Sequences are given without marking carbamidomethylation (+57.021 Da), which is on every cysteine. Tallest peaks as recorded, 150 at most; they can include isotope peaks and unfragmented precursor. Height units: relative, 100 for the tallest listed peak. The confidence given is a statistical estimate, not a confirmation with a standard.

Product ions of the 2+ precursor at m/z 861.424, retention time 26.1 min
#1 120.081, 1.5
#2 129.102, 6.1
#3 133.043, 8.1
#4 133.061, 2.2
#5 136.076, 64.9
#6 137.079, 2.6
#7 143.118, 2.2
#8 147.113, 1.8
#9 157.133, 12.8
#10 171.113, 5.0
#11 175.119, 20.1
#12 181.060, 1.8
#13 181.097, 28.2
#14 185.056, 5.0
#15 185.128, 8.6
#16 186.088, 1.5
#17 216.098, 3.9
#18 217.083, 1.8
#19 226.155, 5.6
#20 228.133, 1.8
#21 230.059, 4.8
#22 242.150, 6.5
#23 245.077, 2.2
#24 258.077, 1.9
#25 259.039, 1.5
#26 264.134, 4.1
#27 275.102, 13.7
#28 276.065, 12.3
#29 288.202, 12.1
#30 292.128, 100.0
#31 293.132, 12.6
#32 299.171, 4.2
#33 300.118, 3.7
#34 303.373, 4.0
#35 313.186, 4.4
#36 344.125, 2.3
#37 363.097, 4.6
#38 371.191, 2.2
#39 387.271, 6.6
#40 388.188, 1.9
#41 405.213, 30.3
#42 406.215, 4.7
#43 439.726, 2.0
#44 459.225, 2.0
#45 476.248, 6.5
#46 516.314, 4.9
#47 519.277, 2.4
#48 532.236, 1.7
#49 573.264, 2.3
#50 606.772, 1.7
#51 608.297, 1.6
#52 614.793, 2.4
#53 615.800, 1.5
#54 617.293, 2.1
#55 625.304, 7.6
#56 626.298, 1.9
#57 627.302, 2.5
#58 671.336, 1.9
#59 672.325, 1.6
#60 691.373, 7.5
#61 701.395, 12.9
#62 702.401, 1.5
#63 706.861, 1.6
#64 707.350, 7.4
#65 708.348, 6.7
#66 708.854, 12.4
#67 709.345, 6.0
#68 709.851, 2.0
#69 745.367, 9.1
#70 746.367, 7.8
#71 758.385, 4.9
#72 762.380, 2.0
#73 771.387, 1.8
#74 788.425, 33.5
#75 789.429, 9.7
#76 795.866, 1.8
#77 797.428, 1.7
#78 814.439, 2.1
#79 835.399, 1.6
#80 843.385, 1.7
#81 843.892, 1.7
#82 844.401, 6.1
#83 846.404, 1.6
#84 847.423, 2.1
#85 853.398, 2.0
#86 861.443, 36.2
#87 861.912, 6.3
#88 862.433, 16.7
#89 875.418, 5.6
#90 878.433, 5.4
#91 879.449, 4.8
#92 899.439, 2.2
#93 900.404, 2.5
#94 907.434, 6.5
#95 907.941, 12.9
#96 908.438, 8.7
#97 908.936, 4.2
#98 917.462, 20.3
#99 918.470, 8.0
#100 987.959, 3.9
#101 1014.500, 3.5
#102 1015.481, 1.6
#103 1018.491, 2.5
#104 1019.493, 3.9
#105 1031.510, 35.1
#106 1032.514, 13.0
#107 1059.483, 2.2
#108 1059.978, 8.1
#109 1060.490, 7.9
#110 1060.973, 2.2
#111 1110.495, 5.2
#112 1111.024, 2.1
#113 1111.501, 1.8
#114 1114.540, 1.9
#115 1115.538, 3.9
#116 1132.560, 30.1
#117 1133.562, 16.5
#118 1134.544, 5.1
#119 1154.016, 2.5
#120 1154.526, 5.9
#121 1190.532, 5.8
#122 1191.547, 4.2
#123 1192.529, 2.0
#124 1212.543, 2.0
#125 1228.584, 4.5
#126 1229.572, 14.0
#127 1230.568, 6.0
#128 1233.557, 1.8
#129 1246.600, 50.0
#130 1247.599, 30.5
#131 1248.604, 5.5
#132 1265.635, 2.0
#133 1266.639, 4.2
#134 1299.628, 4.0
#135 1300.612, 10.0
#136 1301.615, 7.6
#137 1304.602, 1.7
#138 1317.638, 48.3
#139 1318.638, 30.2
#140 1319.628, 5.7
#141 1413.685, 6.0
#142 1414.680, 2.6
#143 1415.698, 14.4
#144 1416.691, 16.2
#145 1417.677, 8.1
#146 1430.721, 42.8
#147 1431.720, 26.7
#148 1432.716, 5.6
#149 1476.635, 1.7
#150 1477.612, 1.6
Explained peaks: 292.128 [b2] | 136.076 [imm(Y)] | 1246.600 [y11] | 1317.638 [y12] | 1430.721 [y13] | 1031.510 [y9] | 788.425 [y7] | 1247.599 [y11 M+1] | 405.213 [b3] | 1132.560 [y10] | 1431.720 [y13 M+1] | 917.462 [y8] | 175.119 [y1] | 1133.562 [y10 M+1] | 1229.572 [y11-NH3] | 275.102 [b2-NH3] | 1032.514 [y9 M+1] | 701.395 [y6] | 157.133 [int LA-CO] | 293.132 [b2 M+1] | 288.202 [y2] | 1300.612 [y12-NH3] | 789.429 [y7 M+1] | 185.128 [int LA] | 918.470 [y8 M+1] | 1301.615 [y12-NH3 M+1] | 707.350 [y13-NH3²⁺] | 387.271 [y3] | 476.248 [b4] | 242.150 [int QL] | 1413.685 [y13-NH3] | 1230.568 [y11-NH3 M+1] | 1432.716 [y13 M+2] | 1248.604 [y11 M+2] | 516.314 [y4] | 406.215 [b3 M+1] | 1228.584 [y11-H2O] | 313.186 [int QLA] | 299.171 [int LAN] | 264.134 [a2] | 1299.628 [y12-H2O] | 216.098 [int NT] | 1115.538 [y10-NH3] | 137.079 [imm(Y) M+1] | 1414.680 [y13-NH3 M+1] | 614.793 [y11-H2O²⁺] | 573.264 [b5-NH3] | 459.225 [b4-NH3] | 1114.540 [y10-H2O] | 388.188 [b3-NH3] | 217.083 [int ES] | 706.861 [y13-H2O²⁺] | 702.401 [y6 M+1] | 186.088 [int AN]
Best match: YQLANTNESGQEVIR, 99%
Theoretical neutral mass: 1720.8380 Da
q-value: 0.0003
Stretches of unproven order: Y1-Q2, G10-Q11
Probably mixed in: CDSTGSCPSDVPKGDTATPECALR, charge 3, m/z 861.04; its peaks: 276.065 [b2] | 363.097 [b3] | 745.367 [y6] | 1018.491 [y9] | 1318.638 [y12] | 1415.698 [y13]

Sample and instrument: Enzyme used for proteolysis: trypsin. Precursors were fragmented using HCD.